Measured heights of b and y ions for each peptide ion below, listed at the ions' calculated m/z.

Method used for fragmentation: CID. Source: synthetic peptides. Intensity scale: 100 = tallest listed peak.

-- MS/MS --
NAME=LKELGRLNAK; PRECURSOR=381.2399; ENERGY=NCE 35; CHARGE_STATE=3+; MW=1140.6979
147.113 / 4 y1
218.150 / 2 y2
242.186 / 9 b2
329.703 / 4 y6^2+
349.221 / 1 b6^2+
371.229 / 4 b3
386.245 / 7 y7^2+
445.277 / 1 y4
450.767 / 100 y8^2+
462.785 / 2 b8^2+
484.313 / 4 b4
498.303 / 7 b9^2+
514.814 / 65 y9^2+
658.399 / 1 y6

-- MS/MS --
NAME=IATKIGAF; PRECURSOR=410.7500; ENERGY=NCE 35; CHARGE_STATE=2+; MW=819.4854
166.086 / 11 y1
185.128 / 33 b2
237.123 / 3 y2
286.176 / 3 b3
294.145 / 1 y3
318.689 / 2 y6^2+
328.211 / 5 b7^2+
527.355 / 2 b5
535.324 / 4 y5
584.377 / 1 b6
636.372 / 100 y6
655.414 / 9 b7
707.409 / 18 y7

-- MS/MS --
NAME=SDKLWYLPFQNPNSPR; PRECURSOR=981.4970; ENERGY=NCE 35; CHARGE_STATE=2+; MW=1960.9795
331.161 / 1 b3
444.245 / 6 b4
570.299 / 9 y5
585.307 / 1 y10^2+
630.325 / 9 b5
684.342 / 9 y6
793.388 / 15 b6
812.401 / 3 y7
816.420 / 2 y13^2+
845.915 / 4 b14^2+
880.468 / 18 y14^2+
894.441 / 2 b15^2+
906.472 / 48 b7
937.981 / 2 y15^2+
959.469 / 7 y8
1003.525 / 1 b8
1056.522 / 100 y9
1150.593 / 1 b9
1169.606 / 32 y10
1278.652 / 4 b10
1332.670 / 26 y11
1392.695 / 5 b11
1518.749 / 15 y12
1631.833 / 3 y13

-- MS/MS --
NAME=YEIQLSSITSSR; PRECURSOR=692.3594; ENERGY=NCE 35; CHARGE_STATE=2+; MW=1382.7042
262.151 / 3 y2
293.113 / 29 b2
349.183 / 11 y3
406.197 / 14 b3
450.231 / 33 y4
489.764 / 3 y9^2+
534.256 / 15 b4
546.306 / 20 y10^2+
563.315 / 14 y5
610.828 / 1 y11^2+
647.340 / 34 b5
650.347 / 37 y6
734.372 / 10 b6
737.379 / 100 y7
821.404 / 5 b7
850.463 / 55 y8
934.488 / 8 b8
978.521 / 43 y9
1035.536 / 6 b9
1091.605 / 28 y10
1122.568 / 1 b10
1209.600 / 2 b11

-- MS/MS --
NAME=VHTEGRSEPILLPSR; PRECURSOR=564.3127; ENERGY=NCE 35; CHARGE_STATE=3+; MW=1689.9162
237.135 / 18 b2
338.182 / 1 b3
359.204 / 5 y3
398.258 / 5 y7^2+
448.715 / 9 b8^2+
472.288 / 4 y4
497.241 / 3 b9^2+
553.783 / 6 b10^2+
585.372 / 8 y5
610.325 / 4 b11^2+
612.857 / 9 y11^2+
666.867 / 3 b12^2+
677.378 / 12 y12^2+
727.902 / 100 y13^2+
795.509 / 9 y7
796.431 / 6 y14^2+
896.422 / 4 b8

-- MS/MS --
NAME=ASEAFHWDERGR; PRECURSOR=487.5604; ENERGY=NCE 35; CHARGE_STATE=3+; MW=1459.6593
159.076 / 3 b2
194.624 / 5 y3^2+
232.140 / 5 y2
259.146 / 100 y4^2+
288.119 / 3 b3
316.659 / 2 y5^2+
359.156 / 2 b4
388.242 / 1 y3
409.699 / 11 y6^2+
472.698 / 2 b8^2+
478.228 / 24 y7^2+
517.284 / 2 y4
551.763 / 38 y8^2+
587.281 / 28 y9^2+
643.283 / 11 b6
643.781 / 3 b11^2+
651.802 / 68 y10^2+
695.318 / 22 y11^2+
944.390 / 30 b8